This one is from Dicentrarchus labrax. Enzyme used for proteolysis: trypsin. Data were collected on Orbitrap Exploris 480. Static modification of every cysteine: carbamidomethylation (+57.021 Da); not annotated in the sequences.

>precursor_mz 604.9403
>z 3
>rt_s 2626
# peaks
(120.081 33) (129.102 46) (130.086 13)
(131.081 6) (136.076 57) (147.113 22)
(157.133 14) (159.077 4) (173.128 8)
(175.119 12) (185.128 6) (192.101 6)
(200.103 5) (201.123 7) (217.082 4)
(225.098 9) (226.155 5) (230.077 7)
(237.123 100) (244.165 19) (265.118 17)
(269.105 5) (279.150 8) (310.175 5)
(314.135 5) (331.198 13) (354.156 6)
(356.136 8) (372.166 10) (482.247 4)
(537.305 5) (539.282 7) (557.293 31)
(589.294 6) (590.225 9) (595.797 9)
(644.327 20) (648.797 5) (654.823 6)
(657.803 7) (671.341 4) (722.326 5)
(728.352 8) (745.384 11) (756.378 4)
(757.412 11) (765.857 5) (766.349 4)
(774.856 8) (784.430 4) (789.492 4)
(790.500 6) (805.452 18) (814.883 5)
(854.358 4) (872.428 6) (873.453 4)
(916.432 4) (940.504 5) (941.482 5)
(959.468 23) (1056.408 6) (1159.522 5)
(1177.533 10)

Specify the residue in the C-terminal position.
The residue is lysine (K).

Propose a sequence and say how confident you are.
TYFSHW(+31.99)SDLSPESPK, 90%

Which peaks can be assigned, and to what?
immonium F (120.081) | y1-H2O (129.102) | y1-NH3 (130.086) | immonium Y (136.076) | y1 (147.113) | int LS-CO (173.128) | int LS (201.123) | int ES (217.082) | int SH (225.098) | y2-H2O (226.155) | a2 (237.123) | y2 (244.165) | b2 (265.118) | y5(2+) (279.150) | int SPE (314.135) | y3 (331.198) | int FSH-H2O (354.156) | int HW(+31.99) (356.136) | int FSH (372.166) | y5-H2O (539.282) | y5 (557.293) | y6 (644.327) | y11-H2O(2+) (648.797) | y11(2+) (657.803) | y7 (757.412) | y13(2+) (774.856) | y8 (872.428) | y9 (959.468) | b8 (1056.408) | y10-H2O (1159.522) | y10 (1177.533)

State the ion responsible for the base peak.
The peak at m/z 237.123 comes from a2, that is, the first 2 residues (TY), charge 1+, minus CO.